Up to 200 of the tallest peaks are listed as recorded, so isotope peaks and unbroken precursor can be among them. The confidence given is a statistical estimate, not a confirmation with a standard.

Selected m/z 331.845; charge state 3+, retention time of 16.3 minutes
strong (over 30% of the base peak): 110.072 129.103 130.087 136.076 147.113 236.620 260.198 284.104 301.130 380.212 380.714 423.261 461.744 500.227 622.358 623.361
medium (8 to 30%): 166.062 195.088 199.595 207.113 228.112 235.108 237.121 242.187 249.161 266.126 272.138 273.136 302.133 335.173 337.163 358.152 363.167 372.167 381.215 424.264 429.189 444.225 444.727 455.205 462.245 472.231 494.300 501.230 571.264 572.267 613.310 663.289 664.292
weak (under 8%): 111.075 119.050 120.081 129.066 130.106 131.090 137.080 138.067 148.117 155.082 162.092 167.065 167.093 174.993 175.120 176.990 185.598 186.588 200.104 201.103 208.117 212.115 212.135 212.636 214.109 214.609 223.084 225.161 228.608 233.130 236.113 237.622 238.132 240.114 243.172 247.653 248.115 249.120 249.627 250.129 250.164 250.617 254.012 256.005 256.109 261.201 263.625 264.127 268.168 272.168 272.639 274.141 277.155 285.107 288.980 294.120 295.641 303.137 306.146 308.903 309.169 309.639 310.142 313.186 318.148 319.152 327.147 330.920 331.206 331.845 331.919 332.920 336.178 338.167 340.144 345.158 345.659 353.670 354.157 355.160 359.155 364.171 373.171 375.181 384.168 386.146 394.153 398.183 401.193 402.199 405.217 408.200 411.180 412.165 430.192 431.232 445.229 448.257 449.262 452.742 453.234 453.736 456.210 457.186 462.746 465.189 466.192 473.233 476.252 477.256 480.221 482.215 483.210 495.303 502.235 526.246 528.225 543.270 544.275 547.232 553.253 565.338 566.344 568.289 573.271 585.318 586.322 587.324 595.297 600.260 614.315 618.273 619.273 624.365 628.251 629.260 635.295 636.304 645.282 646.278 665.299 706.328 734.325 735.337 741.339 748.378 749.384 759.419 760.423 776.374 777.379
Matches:
* AYHGAAYLK: 0.99
PTMs: none; Molecular formula: C47H68N12O12; Calculated monoisotopic mass: 992.5080 Da; Share of listed intensity explained: 72%; Protein match: Kelch-like protein 10 (KLHL10, Q6JEL2); Protein positions: 330-338; Taxon: Homo sapiens
Peak assignments: imm Y (136.076), y7(2+) (380.212), internal YH (301.130), y6 (622.358), y1 (147.113), b5 (500.227), y2 (260.198), y1-NH3 (130.087), y1-H2O (129.103), y8(2+) (461.744), imm H (110.072), y7(2+)+i (380.714), y3 (423.261), y6+i (623.361), y8(2+)+i (462.245), internal YH-CO (273.136), b6 (571.264), b4 (429.189), y4 (494.300), internal YL-CO (249.161), b5+i (501.230), a2 (207.113), a5 (472.231), internal YH+i (302.133), internal HGAA (337.163), internal GAAY (363.167), internal HG (195.088), b3 (372.167), internal YHG (358.152), y7(2+)+2i (381.215), b2 (235.108), b6+i (572.267), internal HGA (266.126), y3+i (424.264), y2-H2O (242.187), imm Y+i (137.080), y8(2+)+2i (462.746), b4+i (430.192), internal GAA (200.104), a6 (543.270), y4+i (495.303), y6+2i (624.365), y2+i (261.201), y7 (759.419), b3-H2O (354.157), y3(2+) (212.135), a4 (401.193), a5+i (473.233), y5 (565.338), y1+i (148.117), internal YL (277.155), b7 (734.325), b5-H2O (482.215), b5+2i (502.235), internal YH-CO+i (274.141), y1-NH3+i (131.090), y1-H2O+i (130.106), a7 (706.328), internal GA (129.066), y2-NH3 (243.172), a6+i (544.275), b6-H2O (553.253), internal GAAY+i (364.171), y7+i (760.423), y8-NH3(2+) (453.234), b3(2+) (186.588), y5+i (566.344), internal AAY (306.146), a2+i (208.117), imm H+i (111.075), internal YHG+i (359.155), b4-H2O (411.180), y8-NH3(2+)+i (453.736), internal YL-CO+i (250.164), b3-H2O+i (355.160), y4(2+) (247.653), y3(2+)+i (212.636), internal HG-CO (167.093), a4+i (402.199), internal YH+2i (303.137), b2+i (236.113), b3+i (373.171), b5(2+) (250.617), internal HGAA+i (338.167), prec(3+) (331.845), b6+2i (573.271)

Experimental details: Source organism: Homo sapiens. Digestion protease: trypsin. Fragmentation technique: HCD.